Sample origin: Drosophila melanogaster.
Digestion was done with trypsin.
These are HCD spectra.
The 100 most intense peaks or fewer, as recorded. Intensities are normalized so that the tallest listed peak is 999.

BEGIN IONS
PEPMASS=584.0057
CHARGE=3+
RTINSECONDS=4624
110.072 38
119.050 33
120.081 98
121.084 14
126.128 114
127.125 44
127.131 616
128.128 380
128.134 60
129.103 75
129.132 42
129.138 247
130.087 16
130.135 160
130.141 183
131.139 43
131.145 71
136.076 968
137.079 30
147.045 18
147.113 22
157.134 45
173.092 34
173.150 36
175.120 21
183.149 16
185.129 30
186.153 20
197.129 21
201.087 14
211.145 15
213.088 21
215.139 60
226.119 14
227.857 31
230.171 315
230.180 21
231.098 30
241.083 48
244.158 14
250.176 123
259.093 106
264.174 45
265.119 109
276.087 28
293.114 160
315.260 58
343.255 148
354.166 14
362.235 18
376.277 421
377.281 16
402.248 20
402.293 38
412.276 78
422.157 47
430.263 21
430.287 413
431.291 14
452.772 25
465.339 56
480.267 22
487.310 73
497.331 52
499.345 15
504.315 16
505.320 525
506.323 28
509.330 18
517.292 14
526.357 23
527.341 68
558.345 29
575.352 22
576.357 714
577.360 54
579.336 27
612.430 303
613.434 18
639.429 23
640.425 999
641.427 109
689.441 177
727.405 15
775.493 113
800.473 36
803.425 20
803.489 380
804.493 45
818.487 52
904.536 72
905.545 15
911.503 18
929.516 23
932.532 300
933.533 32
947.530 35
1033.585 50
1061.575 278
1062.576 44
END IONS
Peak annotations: {"376.277": "y1+", "505.320": "y2+", "576.357": "y3+", "689.441": "y4+", "818.487": "y5+", "947.530": "y6+", "343.255": "b1+", "430.287": "b2+", "527.341": "b3+", "640.425": "b4+", "803.489": "b5+", "932.532": "b6+", "1061.575": "b7+", "487.310": "y2-H2O+", "244.158": "y2-H2O++", "558.345": "y3-H2O+", "800.473": "y5-H2O+", "929.516": "y6-H2O+", "412.276": "b2-H2O+", "509.330": "b3-H2O+", "315.260": "a1+", "402.293": "a2+", "499.345": "a3+", "612.430": "a4+", "775.493": "a5+", "904.536": "a6+", "1033.585": "a7+", "157.134": "LA-CO internal", "173.092": "AE-CO internal", "183.149": "PI-CO internal", "185.129": "LA internal", "201.087": "AE internal", "211.145": "PI internal", "231.098": "EE-CO internal", "241.083": "EE-H2O internal", "259.093": "EE internal", "265.119": "YE-CO internal", "293.114": "YE internal", "422.157": "YEE internal", "136.076": "imm(Y)", "230.171": "whole tag", "126.128": "reporter", "127.125": "reporter", "127.131": "reporter", "128.128": "reporter", "128.134": "reporter", "129.132": "reporter", "129.138": "reporter", "130.135": "reporter", "130.141": "reporter", "131.139": "reporter", "131.145": "reporter", "137.079": "imm(Y) isotope", "377.281": "y1+ isotope", "431.291": "b2+ isotope", "506.323": "y2+ isotope", "577.360": "y3+ isotope", "613.434": "a4+ isotope", "641.427": "b4+ isotope", "804.493": "b5+ isotope", "905.545": "a6+ isotope", "933.533": "b6+ isotope", "1062.576": "b7+ isotope"}
Plausible peptides:
1. [+229.1629]-LSPIYEELAEK[+229.1629] (confidence 0.99)
Modified residues: a TMT 6/10/11-plex tag on the N-terminus and a TMT 6/10/11-plex tag on K11
Monoisotopic mass: 1748.9966 Da
Mass error: -0.8 ppm
Bond coverage: 10 of 10
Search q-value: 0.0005
Organism: Drosophila melanogaster
Precursor neutral mass: 1748.995 Da
Residues the ladder does not order: none